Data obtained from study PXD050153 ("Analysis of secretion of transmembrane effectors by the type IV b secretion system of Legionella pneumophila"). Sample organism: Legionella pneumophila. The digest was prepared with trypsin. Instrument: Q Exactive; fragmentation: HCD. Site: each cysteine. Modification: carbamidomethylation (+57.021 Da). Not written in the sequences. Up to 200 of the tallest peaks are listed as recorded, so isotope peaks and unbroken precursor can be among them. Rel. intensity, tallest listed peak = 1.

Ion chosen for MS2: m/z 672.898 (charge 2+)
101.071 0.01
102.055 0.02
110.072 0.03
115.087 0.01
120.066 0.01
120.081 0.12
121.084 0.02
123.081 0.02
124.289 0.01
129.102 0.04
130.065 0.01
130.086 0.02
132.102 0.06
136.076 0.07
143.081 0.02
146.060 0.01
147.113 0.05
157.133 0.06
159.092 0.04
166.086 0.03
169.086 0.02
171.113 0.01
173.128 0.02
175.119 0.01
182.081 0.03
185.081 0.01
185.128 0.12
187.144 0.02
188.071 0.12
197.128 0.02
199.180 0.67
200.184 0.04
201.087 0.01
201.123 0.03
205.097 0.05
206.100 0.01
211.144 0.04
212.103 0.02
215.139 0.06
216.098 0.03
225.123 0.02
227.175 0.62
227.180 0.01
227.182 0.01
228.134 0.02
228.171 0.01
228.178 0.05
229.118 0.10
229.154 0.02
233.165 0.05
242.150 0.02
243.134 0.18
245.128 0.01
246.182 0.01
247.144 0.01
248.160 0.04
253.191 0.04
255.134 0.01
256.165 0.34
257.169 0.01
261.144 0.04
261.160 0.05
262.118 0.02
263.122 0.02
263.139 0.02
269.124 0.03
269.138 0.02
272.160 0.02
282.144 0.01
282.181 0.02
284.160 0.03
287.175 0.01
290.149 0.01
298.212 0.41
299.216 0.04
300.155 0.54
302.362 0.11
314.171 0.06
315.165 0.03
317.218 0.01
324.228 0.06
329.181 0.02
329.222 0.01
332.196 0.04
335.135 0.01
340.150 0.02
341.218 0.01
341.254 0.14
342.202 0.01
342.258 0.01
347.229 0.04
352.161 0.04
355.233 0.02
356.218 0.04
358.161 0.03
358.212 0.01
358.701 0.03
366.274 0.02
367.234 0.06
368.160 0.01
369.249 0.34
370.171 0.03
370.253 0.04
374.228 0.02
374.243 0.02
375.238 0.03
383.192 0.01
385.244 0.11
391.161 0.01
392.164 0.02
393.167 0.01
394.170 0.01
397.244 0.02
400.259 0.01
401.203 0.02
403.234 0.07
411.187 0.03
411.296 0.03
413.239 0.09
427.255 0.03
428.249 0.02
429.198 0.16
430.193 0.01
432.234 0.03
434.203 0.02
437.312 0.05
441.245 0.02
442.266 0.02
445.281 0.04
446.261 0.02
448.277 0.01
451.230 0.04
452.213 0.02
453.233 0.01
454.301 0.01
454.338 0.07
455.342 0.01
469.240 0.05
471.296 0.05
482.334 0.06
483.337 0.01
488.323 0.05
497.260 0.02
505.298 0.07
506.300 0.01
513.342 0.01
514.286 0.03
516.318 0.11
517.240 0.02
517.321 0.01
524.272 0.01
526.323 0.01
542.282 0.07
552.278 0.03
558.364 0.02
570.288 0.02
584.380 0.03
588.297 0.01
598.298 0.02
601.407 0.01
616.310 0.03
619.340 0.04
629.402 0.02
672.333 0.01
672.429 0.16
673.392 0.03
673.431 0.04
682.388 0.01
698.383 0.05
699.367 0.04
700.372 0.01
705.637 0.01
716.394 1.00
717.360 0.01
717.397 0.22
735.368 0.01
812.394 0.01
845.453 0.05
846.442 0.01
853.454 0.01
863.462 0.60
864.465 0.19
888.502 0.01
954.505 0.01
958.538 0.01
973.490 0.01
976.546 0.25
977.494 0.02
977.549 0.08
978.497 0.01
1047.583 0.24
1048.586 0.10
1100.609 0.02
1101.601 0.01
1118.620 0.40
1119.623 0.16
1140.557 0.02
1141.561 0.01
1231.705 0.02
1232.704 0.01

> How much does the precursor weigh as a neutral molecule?
Multiplying (m/z − 1.00728) by 2 gives a neutral mass of 1343.781 Da.

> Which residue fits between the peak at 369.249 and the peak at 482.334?
Measured gap 113.085 versus residue mass 113.084: a match to leucine or isoleucine (L/I).

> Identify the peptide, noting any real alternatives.
1) LLAALFPNGTVTK | 0.99

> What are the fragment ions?
y1 147.113 | y2 248.160 | y3 347.229 | y4 448.277 | y5 505.298 | y6 619.340 | y7 716.394 | y7++ 358.701 | y8 863.462 | y8++ 432.234 | y9 976.546 | y10 1047.583 | y11 1118.620 | y12 1231.705 | b2 227.175 | b3 298.212 | b4 369.249 | b5 482.334 | b6 629.402 | y1-H2O 129.102 | y1-NH3 130.086 | y3-H2O 329.222 | y7-H2O 698.383 | y7-NH3 699.367 | y8-H2O 845.453 | y8-NH3 846.442 | y9-H2O 958.538 | y11-H2O 1100.609 | a2 199.180 | a4 341.254 | a5 454.338 | a6 601.407 | int(AA-CO) 115.087 | int(AA) 143.081 | int(LA-CO) 157.133 | int(TV-CO) 173.128 | int(LA) 185.128 | int(TV) 201.123 | int(PN) 212.103 | int(LF-CO) 233.165 | int(FP) 245.128 | int(LAA) 256.165 | int(LF) 261.160 | int(PNG) 269.124 | int(ALF) 332.196 | int(LFP) 358.212 | int(PNGT) 370.171 | int(AALF) 403.234 | int(PNGTV) 469.240 | int(PNGTVT) 570.288 | F immonium 120.081 | F immonium M+1 121.084 | a2 M+1 200.184 | int(LAA) M+1 257.169 | b3 M+1 299.216 | a4 M+1 342.258 | b4 M+1 370.253 | a5 M+1 455.342 | b5 M+1 483.337 | y5 M+1 506.300 | y7-NH3 M+1 700.372 | y7 M+1 717.397 | y8 M+1 864.465 | y9 M+1 977.549 | y10 M+1 1048.586 | y11 M+1 1119.623 | y12 M+1 1232.704

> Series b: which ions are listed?
b2, b3, b4, b5 and b6.

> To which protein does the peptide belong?
IcmB protein (icmB, Q6QG64), residues 947 to 959; number of other genes with the same peptide: 3.

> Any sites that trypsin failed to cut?
No, none.

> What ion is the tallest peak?
m/z 716.394 is identified as y7, representing the last 7 residues (PNGTVTK), charge 1+.